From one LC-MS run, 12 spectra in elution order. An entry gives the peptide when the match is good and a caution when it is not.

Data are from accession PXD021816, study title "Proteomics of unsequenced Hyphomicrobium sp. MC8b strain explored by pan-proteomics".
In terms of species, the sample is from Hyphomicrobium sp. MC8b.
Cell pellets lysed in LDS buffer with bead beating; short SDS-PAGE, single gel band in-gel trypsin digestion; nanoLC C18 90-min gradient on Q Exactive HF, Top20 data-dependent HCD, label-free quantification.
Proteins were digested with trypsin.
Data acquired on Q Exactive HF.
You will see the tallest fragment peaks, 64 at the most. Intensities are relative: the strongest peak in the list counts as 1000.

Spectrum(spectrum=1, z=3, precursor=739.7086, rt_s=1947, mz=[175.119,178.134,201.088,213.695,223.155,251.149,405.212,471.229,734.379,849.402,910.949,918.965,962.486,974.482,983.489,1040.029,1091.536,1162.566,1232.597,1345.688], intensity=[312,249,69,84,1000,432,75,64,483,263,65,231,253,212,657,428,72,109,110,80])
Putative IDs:
1. HIEGNRFSIAEIDNSKTER at M+1: 99%
Molecular formula: C93H150N30O33; Matched intensity: 89%; Residues whose order the peaks leave open: G4-S8, N14-K16, T17-E18
What each peak is: 223.155 (a2) | 983.489 (y17++) | 734.379 (y6) | 251.149 (b2) | 1040.029 (y18++) | 175.119 (y1) | 849.402 (y7) | 962.486 (y8) | 918.965 (y16++) | 974.482 (y17-H2O++) | 1162.566 (y10) | 405.212 (y3) | 1091.536 (y9) | 201.088 (int AE) | 471.229 (b8++)

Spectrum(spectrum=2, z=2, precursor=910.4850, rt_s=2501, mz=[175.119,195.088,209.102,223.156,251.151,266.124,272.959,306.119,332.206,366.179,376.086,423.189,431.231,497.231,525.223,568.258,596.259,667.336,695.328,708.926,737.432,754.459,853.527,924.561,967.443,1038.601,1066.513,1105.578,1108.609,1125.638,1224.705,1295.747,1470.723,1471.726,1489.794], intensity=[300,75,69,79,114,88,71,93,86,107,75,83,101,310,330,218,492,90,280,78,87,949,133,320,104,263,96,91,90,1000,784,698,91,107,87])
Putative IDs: no peptide assigned

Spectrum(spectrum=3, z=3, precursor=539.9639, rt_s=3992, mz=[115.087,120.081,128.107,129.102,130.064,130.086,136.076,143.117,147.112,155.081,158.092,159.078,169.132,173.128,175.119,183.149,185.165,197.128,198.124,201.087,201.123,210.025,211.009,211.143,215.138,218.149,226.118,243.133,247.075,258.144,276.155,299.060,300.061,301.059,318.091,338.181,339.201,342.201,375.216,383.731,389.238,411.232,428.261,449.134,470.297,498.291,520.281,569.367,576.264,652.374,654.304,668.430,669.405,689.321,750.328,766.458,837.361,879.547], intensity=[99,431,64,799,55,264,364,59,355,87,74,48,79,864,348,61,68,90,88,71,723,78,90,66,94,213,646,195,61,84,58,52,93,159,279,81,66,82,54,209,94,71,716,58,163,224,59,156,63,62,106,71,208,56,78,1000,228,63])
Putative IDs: no reliable match

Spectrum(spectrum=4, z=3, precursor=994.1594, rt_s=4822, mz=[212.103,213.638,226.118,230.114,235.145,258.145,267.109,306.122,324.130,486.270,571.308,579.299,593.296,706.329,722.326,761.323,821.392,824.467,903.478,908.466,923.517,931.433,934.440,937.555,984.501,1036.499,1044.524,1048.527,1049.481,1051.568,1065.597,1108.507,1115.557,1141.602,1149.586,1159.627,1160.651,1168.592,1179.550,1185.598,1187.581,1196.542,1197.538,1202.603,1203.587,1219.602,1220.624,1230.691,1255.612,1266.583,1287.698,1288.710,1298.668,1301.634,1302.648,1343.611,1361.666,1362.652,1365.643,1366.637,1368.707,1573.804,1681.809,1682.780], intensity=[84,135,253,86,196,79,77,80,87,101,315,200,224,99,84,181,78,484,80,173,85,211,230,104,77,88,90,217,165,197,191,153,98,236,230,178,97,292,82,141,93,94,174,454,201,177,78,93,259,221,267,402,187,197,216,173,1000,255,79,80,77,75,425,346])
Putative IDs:
1. DAKKEYLAEHIPGALFFDIDDLSDEK at M+1: 90%
Molecular formula: C135H203N31O45; Matched intensity: 19%; Residues whose order the peaks leave open: D1-E9, P12-L15, I19-D20, D21-K26
What each peak is: 1681.809 (y15) | 934.440 (y8) | 593.296 (b10++) | 1048.527 (b9) | 1298.668 (b11) | 1197.538 (y10 iso1) | 1343.611 (y11) | 1049.481 (y9) | 1185.598 (b10) | 706.329 (y6) | 1196.542 (y10) | 258.145 (y2-H2O)

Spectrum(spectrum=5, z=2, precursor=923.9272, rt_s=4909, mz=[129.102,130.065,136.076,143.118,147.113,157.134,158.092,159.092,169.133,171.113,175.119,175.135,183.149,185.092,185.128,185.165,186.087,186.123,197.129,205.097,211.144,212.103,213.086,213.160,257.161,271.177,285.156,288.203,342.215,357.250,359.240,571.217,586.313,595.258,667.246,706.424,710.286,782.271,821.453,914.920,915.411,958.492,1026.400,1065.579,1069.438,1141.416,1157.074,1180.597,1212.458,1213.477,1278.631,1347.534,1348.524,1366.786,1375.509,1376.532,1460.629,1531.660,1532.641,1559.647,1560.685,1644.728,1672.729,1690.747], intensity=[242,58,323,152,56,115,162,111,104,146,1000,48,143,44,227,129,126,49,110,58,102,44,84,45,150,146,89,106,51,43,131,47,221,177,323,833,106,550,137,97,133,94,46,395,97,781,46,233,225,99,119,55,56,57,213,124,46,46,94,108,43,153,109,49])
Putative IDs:
1. AGGVMNDDMIDAYIALR and a sodium ion in place of a proton (+21.982 Da), position not fixed by the fragments: 90%
What each peak is: 175.119 (y1) | 706.424 (y6) | 1141.416 (b11) | 782.271 (b8) | 1065.579 (y9) | 136.076 (immonium Y) | 667.246 (b7) | 1180.597 (y10) | 185.128 (int IA) | 1212.458 (b12) | 1375.509 (b13) | 158.092 (a3) | 1644.728 (y14-NH3) | 257.161 (a4) | 271.177 (y2-NH3) | 821.453 (y7) | 915.411 (precursor-NH3++) | 359.240 (y3) | 186.087 (b3) | 157.134 (int IA-CO) | 1672.729 (b16) | 1559.647 (b15) | 288.203 (y2) | 914.920 (precursor-H2O++) | 285.156 (b4) | 1347.534 (a13) | 342.215 (y3-NH3) | 1026.400 (b10) | 1531.660 (a15)

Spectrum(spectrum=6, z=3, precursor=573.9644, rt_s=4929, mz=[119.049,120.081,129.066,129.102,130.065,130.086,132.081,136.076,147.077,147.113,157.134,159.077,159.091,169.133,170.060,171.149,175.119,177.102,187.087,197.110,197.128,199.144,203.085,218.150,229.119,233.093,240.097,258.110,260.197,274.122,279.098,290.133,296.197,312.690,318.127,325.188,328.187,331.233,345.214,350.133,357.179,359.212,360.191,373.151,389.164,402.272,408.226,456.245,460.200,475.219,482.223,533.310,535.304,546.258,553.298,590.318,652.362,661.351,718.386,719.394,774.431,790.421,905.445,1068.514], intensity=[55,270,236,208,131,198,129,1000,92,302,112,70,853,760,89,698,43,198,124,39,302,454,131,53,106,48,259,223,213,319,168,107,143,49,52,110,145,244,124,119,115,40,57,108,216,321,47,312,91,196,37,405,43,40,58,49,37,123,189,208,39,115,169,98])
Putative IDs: not identified

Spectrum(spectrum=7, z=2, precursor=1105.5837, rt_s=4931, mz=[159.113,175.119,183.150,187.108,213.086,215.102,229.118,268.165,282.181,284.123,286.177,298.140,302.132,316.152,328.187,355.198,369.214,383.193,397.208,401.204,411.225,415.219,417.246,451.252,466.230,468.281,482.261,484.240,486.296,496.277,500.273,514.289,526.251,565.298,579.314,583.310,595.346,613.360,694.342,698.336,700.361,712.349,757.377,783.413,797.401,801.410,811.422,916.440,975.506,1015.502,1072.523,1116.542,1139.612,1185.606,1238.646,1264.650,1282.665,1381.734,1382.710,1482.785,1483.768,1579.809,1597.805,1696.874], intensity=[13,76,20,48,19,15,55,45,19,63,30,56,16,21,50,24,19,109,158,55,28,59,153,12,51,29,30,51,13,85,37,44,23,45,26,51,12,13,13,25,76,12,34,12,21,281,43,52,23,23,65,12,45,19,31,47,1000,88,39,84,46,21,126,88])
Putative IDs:
1. IDVAIVDTVPLGVDTPADLER at M+2: 90%
Molecular formula: C97H162N24O34; Matched intensity: 72%; Residues whose order the peaks leave open: I1-D2, A4-I5, P16-D18, L19-E20
What each peak is: 1282.665 (y12) | 801.410 (y7) | 397.208 (int PADL) | 417.246 (y3) | 1597.805 (y15) | 1381.734 (y13) | 1696.874 (y16) | 1482.785 (y14) | 175.119 (y1) | 700.361 (y6) | 1072.523 (y10) | 284.123 (int PAD) | 415.219 (int VDTV) | 298.140 (int VDT-H2O) | 229.118 (b2) | 916.440 (y8) | 583.310 (int PLGVDT) | 328.187 (b3) | 187.108 (int DV-CO) | 1264.650 (y12-H2O) | 268.165 (int PLG) | 482.261 (int PLGVD) | 1015.502 (y9) | 526.251 (int PADLE) | 316.152 (int VDT) | 1579.809 (y15-H2O) | 1185.606 (y11) | 215.102 (int DV)

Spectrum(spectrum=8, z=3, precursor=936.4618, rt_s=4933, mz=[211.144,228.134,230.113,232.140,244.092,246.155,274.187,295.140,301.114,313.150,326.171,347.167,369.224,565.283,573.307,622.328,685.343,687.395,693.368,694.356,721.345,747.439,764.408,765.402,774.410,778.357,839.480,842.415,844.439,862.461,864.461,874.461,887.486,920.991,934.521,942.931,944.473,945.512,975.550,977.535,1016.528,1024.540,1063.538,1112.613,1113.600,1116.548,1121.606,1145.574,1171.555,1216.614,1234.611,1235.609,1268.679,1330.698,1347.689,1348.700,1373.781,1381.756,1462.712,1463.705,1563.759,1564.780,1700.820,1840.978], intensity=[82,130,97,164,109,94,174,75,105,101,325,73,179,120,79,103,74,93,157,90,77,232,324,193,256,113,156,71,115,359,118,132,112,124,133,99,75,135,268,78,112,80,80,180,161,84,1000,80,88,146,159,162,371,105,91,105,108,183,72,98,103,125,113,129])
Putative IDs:
1. GATPLDFAYAVHTDVGNEAIAAYINGR at M+1: 85%
2. GATPLDFAYAVHTDVGN[Deamidated]EAIAAYINGR: 5%
Deamidation and a 13C precursor both add about 1 Da.
Molecular formula: C125H188N34O40; Matched intensity: 18%; Residues whose order the peaks leave open: G1-T3, P4-V11, V15-I20, Y23-N25, G26-R27
What each peak is (first sequence): 764.408 (y7) | 232.140 (y2) | 693.368 (y6) | 1700.820 (y16) | 1348.700 (y13 iso1) | 1330.698 (y13-NH3) | 622.328 (y5) | 1563.759 (y15) | 1463.705 (y14 iso1) | 230.113 (b3) | 1347.689 (y13) | 721.345 (b14-H2O++) | 1462.712 (y14) | 842.415 (y16-NH3++)

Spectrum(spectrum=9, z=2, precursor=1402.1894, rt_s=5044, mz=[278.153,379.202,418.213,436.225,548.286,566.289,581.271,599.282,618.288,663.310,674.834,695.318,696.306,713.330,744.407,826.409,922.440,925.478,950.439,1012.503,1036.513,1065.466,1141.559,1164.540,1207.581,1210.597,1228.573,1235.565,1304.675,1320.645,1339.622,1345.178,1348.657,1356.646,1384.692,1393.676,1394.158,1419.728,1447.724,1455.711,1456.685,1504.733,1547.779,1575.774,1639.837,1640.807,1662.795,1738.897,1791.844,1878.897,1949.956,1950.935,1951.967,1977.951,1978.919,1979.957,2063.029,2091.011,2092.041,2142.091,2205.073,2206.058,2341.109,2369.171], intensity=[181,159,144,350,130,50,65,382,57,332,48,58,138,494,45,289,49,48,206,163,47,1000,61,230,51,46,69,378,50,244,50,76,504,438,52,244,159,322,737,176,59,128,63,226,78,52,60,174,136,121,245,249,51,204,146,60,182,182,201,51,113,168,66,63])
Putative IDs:
1. DYIRDN[Deamidated]VVDVAIAGASESVINYGTMK at M+2: 80%
2. DYIRDNVVDVAIAGASESVINYGTMK at M+3: 10%
Deamidation and a 13C precursor both add about 1 Da.
What each peak is (first sequence): 713.330 (y6) | 1356.646 (y13) | 599.282 (y5) | 436.225 (y4) | 663.310 (b5) | 826.409 (y7) | 278.153 (y2) | 1012.503 (y9) | 379.202 (y3) | 418.213 (y4-H2O) | 696.306 (y6-NH3) | 548.286 (b4) | 1228.573 (y11) | 581.271 (y5-H2O) | 1141.559 (y10) | 695.318 (y6-H2O) | 1339.622 (y13-NH3) | 925.478 (y8) | 1036.513 (b20-NH3++) | 1210.597 (y11-H2O)

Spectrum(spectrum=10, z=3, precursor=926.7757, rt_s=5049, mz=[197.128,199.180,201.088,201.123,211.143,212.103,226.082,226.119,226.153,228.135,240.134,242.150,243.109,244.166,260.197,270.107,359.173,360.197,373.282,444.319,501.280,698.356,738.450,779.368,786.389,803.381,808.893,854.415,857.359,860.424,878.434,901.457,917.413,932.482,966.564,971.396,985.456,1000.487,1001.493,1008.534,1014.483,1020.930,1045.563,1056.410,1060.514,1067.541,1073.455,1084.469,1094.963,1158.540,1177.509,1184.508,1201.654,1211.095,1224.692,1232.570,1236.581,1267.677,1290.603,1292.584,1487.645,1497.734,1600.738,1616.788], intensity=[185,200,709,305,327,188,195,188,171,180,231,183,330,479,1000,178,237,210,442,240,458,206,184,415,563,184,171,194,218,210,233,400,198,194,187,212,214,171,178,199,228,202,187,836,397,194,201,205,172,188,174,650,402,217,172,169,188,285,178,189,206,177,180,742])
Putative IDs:
1. AENGDTAFLDKPGSEEEEVFFALLK with a sodium ion in place of a proton (+21.982 Da) (unlocalised): 40%
What each peak is: 260.197 (y2) | 1056.410 (b10) | 201.088 (b2) | 1184.508 (b11) | 373.282 (y3) | 1060.514 (y18++) | 444.319 (y4) | 971.396 (b18++) | 1020.930 (b19++) | 966.564 (y8) | 738.450 (y6) | 1497.734 (y13) | 1232.570 (y22++)

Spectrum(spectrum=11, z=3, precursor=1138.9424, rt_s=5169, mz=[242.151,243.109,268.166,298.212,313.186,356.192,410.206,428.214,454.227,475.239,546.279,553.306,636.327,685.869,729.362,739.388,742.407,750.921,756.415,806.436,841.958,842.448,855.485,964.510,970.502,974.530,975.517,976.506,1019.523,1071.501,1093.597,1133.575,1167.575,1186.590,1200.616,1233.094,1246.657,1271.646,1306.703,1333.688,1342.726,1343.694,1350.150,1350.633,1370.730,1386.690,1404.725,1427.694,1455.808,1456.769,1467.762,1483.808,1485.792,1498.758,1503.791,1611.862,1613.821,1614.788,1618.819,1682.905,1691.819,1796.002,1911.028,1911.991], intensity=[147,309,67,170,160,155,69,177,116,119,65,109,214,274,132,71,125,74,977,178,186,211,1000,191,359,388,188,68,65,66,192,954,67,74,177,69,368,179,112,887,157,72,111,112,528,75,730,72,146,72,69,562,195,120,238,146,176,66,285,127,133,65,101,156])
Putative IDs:
1. IALFC[Carbamidomethyl]NVRPEAVIQALDVASIYDVPLAYHR at M+1: 99%
Molecular formula: C156H245N41O43S; Matched intensity: 75%; Residues whose order the peaks leave open: I1-L3, F4-R8, P9-E10, P25-L26, Y28-R30
What each peak is: 855.485 (y7) | 756.415 (y6) | 1133.575 (y9) | 1333.688 (y11) | 1404.725 (y12) | 1483.808 (b13) | 1370.730 (b12) | 974.530 (b8) | 1246.657 (y10) | 970.502 (y8) | 1618.819 (y14) | 685.869 (b12++) | 1503.791 (y13) | 636.327 (b11++) | 1485.792 (y13-H2O) | 841.958 (b15++) | 1271.646 (b11) | 806.436 (b14++) | 428.214 (int QALD) | 1200.616 (b10) | 298.212 (b3) | 313.186 (int IQA) | 1342.726 (a12) | 242.151 (int IQ) | 1455.808 (a13) | 1611.862 (b14) | 1682.905 (b15) | 742.407 (b13++) | 475.239 (y3) | 1911.028 (b17) | 739.388 (y6-NH3) | 546.279 (y4) | 1796.002 (b16)

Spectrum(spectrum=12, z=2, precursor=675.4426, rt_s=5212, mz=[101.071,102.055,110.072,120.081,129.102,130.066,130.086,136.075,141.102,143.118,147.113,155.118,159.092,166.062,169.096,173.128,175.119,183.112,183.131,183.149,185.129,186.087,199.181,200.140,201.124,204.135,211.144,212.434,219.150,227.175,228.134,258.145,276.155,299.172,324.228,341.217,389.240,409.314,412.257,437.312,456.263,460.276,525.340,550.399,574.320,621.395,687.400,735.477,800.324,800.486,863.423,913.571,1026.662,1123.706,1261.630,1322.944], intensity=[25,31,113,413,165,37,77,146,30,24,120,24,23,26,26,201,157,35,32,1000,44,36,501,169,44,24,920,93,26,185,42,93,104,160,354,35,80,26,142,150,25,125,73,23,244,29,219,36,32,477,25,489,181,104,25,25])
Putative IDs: none found